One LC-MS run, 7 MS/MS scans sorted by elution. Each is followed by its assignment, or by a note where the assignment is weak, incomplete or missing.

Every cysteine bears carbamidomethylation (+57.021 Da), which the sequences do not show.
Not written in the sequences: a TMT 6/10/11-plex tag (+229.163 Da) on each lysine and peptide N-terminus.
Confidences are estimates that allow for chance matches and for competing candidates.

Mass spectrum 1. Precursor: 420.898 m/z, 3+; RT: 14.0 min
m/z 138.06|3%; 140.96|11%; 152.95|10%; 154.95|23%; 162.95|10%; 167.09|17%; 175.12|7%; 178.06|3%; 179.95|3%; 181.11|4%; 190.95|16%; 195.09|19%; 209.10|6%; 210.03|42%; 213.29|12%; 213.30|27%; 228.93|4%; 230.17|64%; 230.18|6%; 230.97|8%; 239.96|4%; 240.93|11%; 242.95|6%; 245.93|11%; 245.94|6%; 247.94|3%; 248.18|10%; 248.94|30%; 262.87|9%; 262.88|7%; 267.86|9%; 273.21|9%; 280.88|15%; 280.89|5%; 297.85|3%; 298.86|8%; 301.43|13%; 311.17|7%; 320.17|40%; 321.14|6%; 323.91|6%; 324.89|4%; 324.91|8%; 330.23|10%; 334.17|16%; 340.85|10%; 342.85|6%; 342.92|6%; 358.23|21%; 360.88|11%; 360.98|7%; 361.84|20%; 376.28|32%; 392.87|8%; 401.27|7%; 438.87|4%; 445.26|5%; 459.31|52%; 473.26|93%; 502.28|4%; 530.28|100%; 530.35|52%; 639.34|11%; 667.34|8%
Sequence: QN(+0.98)GHAM(+15.99)K, 0.95
Monoisotopic mass: 1259.6698 Da
Ions assigned:
m/z 138.06|3% [unassigned]; 140.96|11% [unassigned]; 152.95|10% [unassigned]; 154.95|23% [unassigned]; 162.95|10% [unassigned]; 167.09|17% [unassigned]; 175.12|7% [unassigned]; 178.06|3% [unassigned]; 179.95|3% [unassigned]; 181.11|4% [unassigned]; 190.95|16% [unassigned]; 195.09|19% [unassigned]; 209.10|6% [unassigned]; 210.03|42% [unassigned]; 213.29|12% [unassigned]; 213.30|27% [unassigned]; 228.93|4% [unassigned]; 230.17|64% [whole tag]; 230.18|6% [unassigned]; 230.97|8% [unassigned]; 239.96|4% [unassigned]; 240.93|11% [unassigned]; 242.95|6% [unassigned]; 245.93|11% [unassigned]; 245.94|6% [unassigned]; 247.94|3% [unassigned]; 248.18|10% [unassigned]; 248.94|30% [unassigned]; 262.87|9% [unassigned]; 262.88|7% [unassigned]; 267.86|9% [unassigned]; 273.21|9% [unassigned]; 280.88|15% [unassigned]; 280.89|5% [unassigned]; 297.85|3% [unassigned]; 298.86|8% [unassigned]; 301.43|13% [unassigned]; 311.17|7% [unassigned]; 320.17|40% [unassigned]; 321.14|6% [unassigned]; 323.91|6% [unassigned]; 324.89|4% [unassigned]; 324.91|8% [unassigned]; 330.23|10% [a1]; 334.17|16% [b4++]; 340.85|10% [unassigned]; 342.85|6% [unassigned]; 342.92|6% [unassigned]; 358.23|21% [b1]; 360.88|11% [unassigned]; 360.98|7% [unassigned]; 361.84|20% [unassigned]; 376.28|32% [y1]; 392.87|8% [unassigned]; 401.27|7% [unassigned]; 438.87|4% [unassigned]; 445.26|5% [a2]; 459.31|52% [y2-CH4SO]; 473.26|93% [b2]; 502.28|4% [a3]; 530.28|100% [b3]; 530.35|52% [y3-CH4SO]; 639.34|11% [a4]; 667.34|8% [b4]

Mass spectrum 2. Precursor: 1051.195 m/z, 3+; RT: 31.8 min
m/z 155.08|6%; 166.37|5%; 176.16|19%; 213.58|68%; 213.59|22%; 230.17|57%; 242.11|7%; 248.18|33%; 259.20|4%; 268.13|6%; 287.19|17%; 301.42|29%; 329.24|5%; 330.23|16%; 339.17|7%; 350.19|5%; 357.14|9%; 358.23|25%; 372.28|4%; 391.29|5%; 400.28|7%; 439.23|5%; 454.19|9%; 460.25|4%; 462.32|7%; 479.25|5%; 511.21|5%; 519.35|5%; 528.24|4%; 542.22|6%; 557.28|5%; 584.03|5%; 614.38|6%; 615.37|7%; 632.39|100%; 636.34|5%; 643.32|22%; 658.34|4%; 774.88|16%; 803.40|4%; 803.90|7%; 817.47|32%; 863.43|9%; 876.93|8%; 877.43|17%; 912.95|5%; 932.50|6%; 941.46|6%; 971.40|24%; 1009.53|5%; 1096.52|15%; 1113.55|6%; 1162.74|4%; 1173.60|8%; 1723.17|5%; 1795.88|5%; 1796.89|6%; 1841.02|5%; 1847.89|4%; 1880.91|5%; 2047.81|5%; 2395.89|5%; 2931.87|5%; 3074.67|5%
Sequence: GAP(+15.99)GDRGEAGPP(+15.99)GPAGFAGP(+15.99)P(+15.99)GADGQP(+15.99)GAK, 0.35
Ions assigned:
m/z 155.08|6% [unassigned]; 166.37|5% [unassigned]; 176.16|19% [unassigned]; 213.58|68% [unassigned]; 213.59|22% [unassigned]; 230.17|57% [whole tag]; 242.11|7% [internal AP(+15.99)G]; 248.18|33% [unassigned]; 259.20|4% [a1]; 268.13|6% [internal GPP(+15.99)]; 287.19|17% [b1]; 301.42|29% [unassigned]; 329.24|5% [unassigned]; 330.23|16% [a2]; 339.17|7% [internal AGPP(+15.99)]; 350.19|5% [unassigned]; 357.14|9% [internal AP(+15.99)GD]; 358.23|25% [b2]; 372.28|4% [unassigned]; 391.29|5% [unassigned]; 400.28|7% [unassigned]; 439.23|5% [unassigned]; 454.19|9% [unassigned]; 460.25|4% [unassigned]; 462.32|7% [unassigned]; 479.25|5% [unassigned]; 511.21|5% [unassigned]; 519.35|5% [unassigned]; 528.24|4% [unassigned]; 542.22|6% [internal P(+15.99)GADGQ]; 557.28|5% [b10++]; 584.03|5% [unassigned]; 614.38|6% [unassigned]; 615.37|7% [unassigned]; 632.39|100% [unassigned]; 636.34|5% [unassigned]; 643.32|22% [b5]; 658.34|4% [unassigned]; 774.88|16% [b15++]; 803.40|4% [b16++]; 803.90|7% [b16++ isotope]; 817.47|32% [unassigned]; 863.43|9% [unassigned]; 876.93|8% [b17++]; 877.43|17% [b17++ isotope]; 912.95|5% [unassigned]; 932.50|6% [unassigned]; 941.46|6% [unassigned]; 971.40|24% [unassigned]; 1009.53|5% [unassigned]; 1096.52|15% [b10-NH3]; 1113.55|6% [b10]; 1162.74|4% [unassigned]; 1173.60|8% [unassigned]; 1723.17|5% [unassigned]; 1795.88|5% [unassigned]; 1796.89|6% [unassigned]; 1841.02|5% [unassigned]; 1847.89|4% [unassigned]; 1880.91|5% [b19]; 2047.81|5% [unassigned]; 2395.89|5% [unassigned]; 2931.87|5% [unassigned]; 3074.67|5% [unassigned]

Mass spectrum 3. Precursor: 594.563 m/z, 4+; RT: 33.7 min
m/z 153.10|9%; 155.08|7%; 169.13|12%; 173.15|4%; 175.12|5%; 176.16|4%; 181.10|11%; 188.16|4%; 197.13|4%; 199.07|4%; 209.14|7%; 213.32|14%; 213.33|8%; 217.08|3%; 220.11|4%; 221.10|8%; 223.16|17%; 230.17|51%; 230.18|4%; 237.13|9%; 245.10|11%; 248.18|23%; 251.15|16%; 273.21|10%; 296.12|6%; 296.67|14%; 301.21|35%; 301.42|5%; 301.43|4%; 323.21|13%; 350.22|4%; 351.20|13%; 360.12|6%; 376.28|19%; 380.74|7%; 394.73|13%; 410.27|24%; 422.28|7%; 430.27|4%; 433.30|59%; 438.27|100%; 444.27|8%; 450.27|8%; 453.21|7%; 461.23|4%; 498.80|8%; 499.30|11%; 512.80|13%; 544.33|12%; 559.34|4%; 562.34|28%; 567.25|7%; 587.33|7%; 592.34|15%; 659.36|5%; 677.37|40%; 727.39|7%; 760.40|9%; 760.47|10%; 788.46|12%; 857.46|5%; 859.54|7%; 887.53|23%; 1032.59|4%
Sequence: AHPGPVVHISDNP(+15.99)MDEGK as its M+1 isotope, 0.50; alternatively AHPGPVVHISDNPM(+15.99)DEGK as its M+1 isotope, 0.45
Too few site-determining ions to place the modification firmly.
Ions assigned, taking the likeliest candidate:
m/z 153.10|9% [unassigned]; 155.08|7% [internal PG]; 169.13|12% [internal PV-CO]; 173.15|4% [unassigned]; 175.12|5% [unassigned]; 176.16|4% [unassigned]; 181.10|11% [unassigned]; 188.16|4% [unassigned]; 197.13|4% [internal PV]; 199.07|4% [unassigned]; 209.14|7% [internal VH-CO]; 213.32|14% [unassigned]; 213.33|8% [unassigned]; 217.08|3% [unassigned]; 220.11|4% [unassigned]; 221.10|8% [unassigned]; 223.16|17% [internal HI-CO]; 230.17|51% [whole tag]; 230.18|4% [unassigned]; 237.13|9% [internal VH]; 245.10|11% [internal P(+15.99)M]; 248.18|23% [unassigned]; 251.15|16% [internal HI]; 273.21|10% [a1]; 296.12|6% [unassigned]; 296.67|14% [b4++]; 301.21|35% [b1]; 301.42|5% [unassigned]; 301.43|4% [unassigned]; 323.21|13% [unassigned]; 350.22|4% [internal VHI]; 351.20|13% [internal PGPV]; 360.12|6% [internal P(+15.99)MD]; 376.28|19% [y1]; 380.74|7% [unassigned]; 394.73|13% [b6++]; 410.27|24% [a2]; 422.28|7% [unassigned]; 430.27|4% [unassigned]; 433.30|59% [y2]; 438.27|100% [b2]; 444.27|8% [b7++]; 450.27|8% [internal PGPVV]; 453.21|7% [internal HISD]; 461.23|4% [y6++]; 498.80|8% [unassigned]; 499.30|11% [unassigned]; 512.80|13% [b8++]; 544.33|12% [y3-H2O]; 559.34|4% [unassigned]; 562.34|28% [y3]; 567.25|7% [y8-NH3++]; 587.33|7% [internal PGPVVH]; 592.34|15% [b4]; 659.36|5% [y4-H2O]; 677.37|40% [y4]; 727.39|7% [b12++]; 760.40|9% [unassigned]; 760.47|10% [a6]; 788.46|12% [b6]; 857.46|5% [unassigned]; 859.54|7% [a7]; 887.53|23% [b7]; 1032.59|4% [unassigned]

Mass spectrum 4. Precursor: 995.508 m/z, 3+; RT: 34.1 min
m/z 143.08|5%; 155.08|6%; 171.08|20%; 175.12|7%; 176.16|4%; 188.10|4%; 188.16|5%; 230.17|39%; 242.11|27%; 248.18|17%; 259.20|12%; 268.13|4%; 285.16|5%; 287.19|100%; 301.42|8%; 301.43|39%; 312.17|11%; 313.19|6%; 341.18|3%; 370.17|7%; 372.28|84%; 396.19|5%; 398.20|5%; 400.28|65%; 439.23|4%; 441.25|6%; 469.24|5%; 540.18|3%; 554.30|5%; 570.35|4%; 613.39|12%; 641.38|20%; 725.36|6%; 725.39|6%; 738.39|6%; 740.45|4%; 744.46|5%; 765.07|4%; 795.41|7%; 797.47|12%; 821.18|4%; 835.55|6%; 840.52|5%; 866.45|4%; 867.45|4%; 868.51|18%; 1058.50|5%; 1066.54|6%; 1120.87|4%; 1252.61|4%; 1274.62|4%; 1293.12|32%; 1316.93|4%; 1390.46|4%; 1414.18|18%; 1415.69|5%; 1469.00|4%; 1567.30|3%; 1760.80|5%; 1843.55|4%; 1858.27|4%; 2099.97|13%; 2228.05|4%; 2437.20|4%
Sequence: GIP(+15.99)GAVGAPGPAGASGDRGEAGAAGPSGPAGPR, 0.40
Ions assigned:
m/z 143.08|5% [internal AA]; 155.08|6% [internal PG]; 171.08|20% [internal P(+15.99)G]; 175.12|7% [y1]; 176.16|4% [unassigned]; 188.10|4% [unassigned]; 188.16|5% [unassigned]; 230.17|39% [whole tag]; 242.11|27% [internal P(+15.99)GA]; 248.18|17% [unassigned]; 259.20|12% [a1]; 268.13|4% [unassigned]; 285.16|5% [internal GAVG]; 287.19|100% [b1]; 301.42|8% [unassigned]; 301.43|39% [unassigned]; 312.17|11% [y3-NH3]; 313.19|6% [unassigned]; 341.18|3% [internal P(+15.99)GAV]; 370.17|7% [unassigned]; 372.28|84% [a2]; 396.19|5% [unassigned]; 398.20|5% [internal P(+15.99)GAVG]; 400.28|65% [b2]; 439.23|4% [unassigned]; 441.25|6% [unassigned]; 469.24|5% [y11++]; 540.18|3% [unassigned]; 554.30|5% [y6]; 570.35|4% [b4]; 613.39|12% [a5]; 641.38|20% [b5]; 725.36|6% [unassigned]; 725.39|6% [unassigned]; 738.39|6% [y8]; 740.45|4% [b6]; 744.46|5% [unassigned]; 765.07|4% [unassigned]; 795.41|7% [y9]; 797.47|12% [b7]; 821.18|4% [unassigned]; 835.55|6% [unassigned]; 840.52|5% [a8]; 866.45|4% [y10]; 867.45|4% [y10 isotope]; 868.51|18% [b8]; 1058.50|5% [unassigned]; 1066.54|6% [unassigned]; 1120.87|4% [unassigned]; 1252.61|4% [unassigned]; 1274.62|4% [unassigned]; 1293.12|32% [y31++]; 1316.93|4% [unassigned]; 1390.46|4% [unassigned]; 1414.18|18% [unassigned]; 1415.69|5% [unassigned]; 1469.00|4% [unassigned]; 1567.30|3% [unassigned]; 1760.80|5% [unassigned]; 1843.55|4% [unassigned]; 1858.27|4% [unassigned]; 2099.97|13% [unassigned]; 2228.05|4% [y27-NH3]; 2437.20|4% [unassigned]

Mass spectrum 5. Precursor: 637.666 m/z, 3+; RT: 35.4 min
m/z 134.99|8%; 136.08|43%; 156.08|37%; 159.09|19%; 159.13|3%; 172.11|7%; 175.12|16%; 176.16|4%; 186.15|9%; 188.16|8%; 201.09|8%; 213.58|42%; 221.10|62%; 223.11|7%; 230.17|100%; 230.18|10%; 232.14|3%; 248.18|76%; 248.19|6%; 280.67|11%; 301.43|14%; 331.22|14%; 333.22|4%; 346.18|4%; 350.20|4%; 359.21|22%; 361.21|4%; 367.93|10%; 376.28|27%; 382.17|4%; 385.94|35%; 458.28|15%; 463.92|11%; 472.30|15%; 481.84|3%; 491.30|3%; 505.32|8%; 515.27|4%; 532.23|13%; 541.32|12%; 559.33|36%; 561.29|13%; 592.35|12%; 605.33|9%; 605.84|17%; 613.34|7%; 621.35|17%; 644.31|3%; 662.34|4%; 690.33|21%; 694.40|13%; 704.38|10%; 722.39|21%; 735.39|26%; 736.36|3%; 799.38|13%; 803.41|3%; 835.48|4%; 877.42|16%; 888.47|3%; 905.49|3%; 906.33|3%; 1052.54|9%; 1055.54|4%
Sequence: MAEELRPM(+15.99)DTDK as its M+1 isotope, 0.65; alternatively MAEELRP(+15.99)MDTDK as its M+1 isotope, 0.15
Too few site-determining ions to place the modification firmly.
Ions assigned, taking the likeliest candidate:
m/z 134.99|8% [unassigned]; 136.08|43% [unassigned]; 156.08|37% [unassigned]; 159.09|19% [unassigned]; 159.13|3% [unassigned]; 172.11|7% [unassigned]; 175.12|16% [unassigned]; 176.16|4% [unassigned]; 186.15|9% [unassigned]; 188.16|8% [unassigned]; 201.09|8% [unassigned]; 213.58|42% [unassigned]; 221.10|62% [unassigned]; 223.11|7% [unassigned]; 230.17|100% [whole tag]; 230.18|10% [unassigned]; 232.14|3% [unassigned]; 248.18|76% [unassigned]; 248.19|6% [unassigned]; 280.67|11% [unassigned]; 301.43|14% [unassigned]; 331.22|14% [unassigned]; 333.22|4% [a1]; 346.18|4% [unassigned]; 350.20|4% [unassigned]; 359.21|22% [unassigned]; 361.21|4% [b1]; 367.93|10% [unassigned]; 376.28|27% [y1]; 382.17|4% [unassigned]; 385.94|35% [unassigned]; 458.28|15% [unassigned]; 463.92|11% [unassigned]; 472.30|15% [unassigned]; 481.84|3% [unassigned]; 491.30|3% [y2]; 505.32|8% [unassigned]; 515.27|4% [unassigned]; 532.23|13% [unassigned]; 541.32|12% [unassigned]; 559.33|36% [unassigned]; 561.29|13% [b3]; 592.35|12% [y3]; 605.33|9% [unassigned]; 605.84|17% [unassigned]; 613.34|7% [unassigned]; 621.35|17% [unassigned]; 644.31|3% [unassigned]; 662.34|4% [a4]; 690.33|21% [b4]; 694.40|13% [unassigned]; 704.38|10% [unassigned]; 722.39|21% [unassigned]; 735.39|26% [unassigned]; 736.36|3% [unassigned]; 799.38|13% [unassigned]; 803.41|3% [b5]; 835.48|4% [unassigned]; 877.42|16% [unassigned]; 888.47|3% [unassigned]; 905.49|3% [unassigned]; 906.33|3% [unassigned]; 1052.54|9% [unassigned]; 1055.54|4% [unassigned]

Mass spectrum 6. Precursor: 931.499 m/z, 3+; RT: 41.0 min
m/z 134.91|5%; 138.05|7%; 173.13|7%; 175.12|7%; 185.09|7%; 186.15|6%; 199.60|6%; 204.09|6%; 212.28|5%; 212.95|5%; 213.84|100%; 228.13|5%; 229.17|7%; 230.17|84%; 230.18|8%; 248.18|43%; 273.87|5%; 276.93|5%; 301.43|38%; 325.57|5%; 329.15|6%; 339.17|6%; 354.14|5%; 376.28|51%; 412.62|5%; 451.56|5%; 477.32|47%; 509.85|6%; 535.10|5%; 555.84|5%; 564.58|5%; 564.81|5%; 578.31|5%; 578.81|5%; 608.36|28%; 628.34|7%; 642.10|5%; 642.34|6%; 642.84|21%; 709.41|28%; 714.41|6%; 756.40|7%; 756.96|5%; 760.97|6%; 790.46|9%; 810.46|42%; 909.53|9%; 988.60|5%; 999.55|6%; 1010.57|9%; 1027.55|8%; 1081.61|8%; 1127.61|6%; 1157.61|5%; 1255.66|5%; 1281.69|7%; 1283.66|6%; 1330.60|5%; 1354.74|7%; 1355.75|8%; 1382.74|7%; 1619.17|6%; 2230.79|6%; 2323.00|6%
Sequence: ARQEAQNQQVQAEATVTTMTK as its M+1 isotope, 0.95
Monoisotopic mass: 2790.4700 Da
Ions assigned:
m/z 134.91|5% [unassigned]; 138.05|7% [unassigned]; 173.13|7% [unassigned]; 175.12|7% [unassigned]; 185.09|7% [unassigned]; 186.15|6% [unassigned]; 199.60|6% [unassigned]; 204.09|6% [unassigned]; 212.28|5% [unassigned]; 212.95|5% [unassigned]; 213.84|100% [unassigned]; 228.13|5% [unassigned]; 229.17|7% [unassigned]; 230.17|84% [whole tag]; 230.18|8% [unassigned]; 248.18|43% [unassigned]; 273.87|5% [unassigned]; 276.93|5% [unassigned]; 301.43|38% [unassigned]; 325.57|5% [unassigned]; 329.15|6% [internal QEA]; 339.17|6% [unassigned]; 354.14|5% [unassigned]; 376.28|51% [y1]; 412.62|5% [unassigned]; 451.56|5% [unassigned]; 477.32|47% [y2]; 509.85|6% [unassigned]; 535.10|5% [unassigned]; 555.84|5% [unassigned]; 564.58|5% [unassigned]; 564.81|5% [unassigned]; 578.31|5% [b8++]; 578.81|5% [b8++ isotope]; 608.36|28% [y3]; 628.34|7% [unassigned]; 642.10|5% [unassigned]; 642.34|6% [b9++]; 642.84|21% [b9++ isotope]; 709.41|28% [y4]; 714.41|6% [b4]; 756.40|7% [unassigned]; 756.96|5% [unassigned]; 760.97|6% [unassigned]; 790.46|9% [unassigned]; 810.46|42% [y5]; 909.53|9% [y6]; 988.60|5% [unassigned]; 999.55|6% [a7]; 1010.57|9% [y7]; 1027.55|8% [b7]; 1081.61|8% [y8]; 1127.61|6% [unassigned]; 1157.61|5% [unassigned]; 1255.66|5% [unassigned]; 1281.69|7% [y10]; 1283.66|6% [b9]; 1330.60|5% [unassigned]; 1354.74|7% [a10]; 1355.75|8% [a10 isotope]; 1382.74|7% [b10]; 1619.17|6% [unassigned]; 2230.79|6% [unassigned]; 2323.00|6% [unassigned]

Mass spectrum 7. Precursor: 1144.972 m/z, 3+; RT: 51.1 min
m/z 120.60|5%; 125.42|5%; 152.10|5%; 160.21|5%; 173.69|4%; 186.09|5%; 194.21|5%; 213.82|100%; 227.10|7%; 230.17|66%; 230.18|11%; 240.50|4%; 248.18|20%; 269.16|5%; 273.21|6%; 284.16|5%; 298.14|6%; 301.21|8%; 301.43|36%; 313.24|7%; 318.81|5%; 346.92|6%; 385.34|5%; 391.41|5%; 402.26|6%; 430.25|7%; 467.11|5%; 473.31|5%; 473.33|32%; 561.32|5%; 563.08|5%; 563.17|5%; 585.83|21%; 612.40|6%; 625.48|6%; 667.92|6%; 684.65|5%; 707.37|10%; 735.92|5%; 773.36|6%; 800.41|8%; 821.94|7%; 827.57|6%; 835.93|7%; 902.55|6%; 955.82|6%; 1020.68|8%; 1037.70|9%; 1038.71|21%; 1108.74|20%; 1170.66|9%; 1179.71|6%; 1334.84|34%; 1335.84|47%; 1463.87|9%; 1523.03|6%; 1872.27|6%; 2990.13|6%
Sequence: AENKPGDENANAAEVEPEAPLVVRPK as its M+1 isotope, 0.60; alternatively AENKPGDENAN(+0.98)AAEVEPEAPLVVRPK, 0.25
A deamidated peptide is hard to tell from a heavier isotope of the unmodified one.
Ions assigned, taking the likeliest candidate:
m/z 120.60|5% [unassigned]; 125.42|5% [unassigned]; 152.10|5% [unassigned]; 160.21|5% [unassigned]; 173.69|4% [unassigned]; 186.09|5% [unassigned]; 194.21|5% [unassigned]; 213.82|100% [unassigned]; 227.10|7% [unassigned]; 230.17|66% [whole tag]; 230.18|11% [unassigned]; 240.50|4% [unassigned]; 248.18|20% [unassigned]; 269.16|5% [unassigned]; 273.21|6% [a1]; 284.16|5% [unassigned]; 298.14|6% [internal PEA]; 301.21|8% [b1]; 301.43|36% [unassigned]; 313.24|7% [unassigned]; 318.81|5% [unassigned]; 346.92|6% [unassigned]; 385.34|5% [unassigned]; 391.41|5% [unassigned]; 402.26|6% [a2]; 430.25|7% [b2]; 467.11|5% [unassigned]; 473.31|5% [unassigned]; 473.33|32% [y2]; 561.32|5% [unassigned]; 563.08|5% [unassigned]; 563.17|5% [unassigned]; 585.83|21% [b7++]; 612.40|6% [y3-NH3]; 625.48|6% [unassigned]; 667.92|6% [y10++]; 684.65|5% [unassigned]; 707.37|10% [b9++]; 735.92|5% [unassigned]; 773.36|6% [unassigned]; 800.41|8% [unassigned]; 821.94|7% [unassigned]; 827.57|6% [y5]; 835.93|7% [unassigned]; 902.55|6% [unassigned]; 955.82|6% [unassigned]; 1020.68|8% [y7-NH3]; 1037.70|9% [y7]; 1038.71|21% [y7 isotope]; 1108.74|20% [y8]; 1170.66|9% [b7]; 1179.71|6% [unassigned]; 1334.84|34% [y10]; 1335.84|47% [y10 isotope]; 1463.87|9% [y11]; 1523.03|6% [unassigned]; 1872.27|6% [unassigned]; 2990.13|6% [unassigned]

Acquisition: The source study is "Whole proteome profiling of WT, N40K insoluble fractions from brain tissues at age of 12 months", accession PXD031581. Origin (species): Mus musculus. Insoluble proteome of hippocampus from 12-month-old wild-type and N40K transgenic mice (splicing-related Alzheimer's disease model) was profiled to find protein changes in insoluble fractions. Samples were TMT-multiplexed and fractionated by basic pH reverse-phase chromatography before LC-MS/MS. Sample conditions: run type: fraction series; material: hippocampus; time: 12 months of age; extract: RIPA-insoluble fraction (8 M urea, 2% SDS); tmt mix: wild type and N40K transgenic; fraction: 35. enzyme=trypsin. How were the spectra acquired? On Q Exactive HF, using HCD.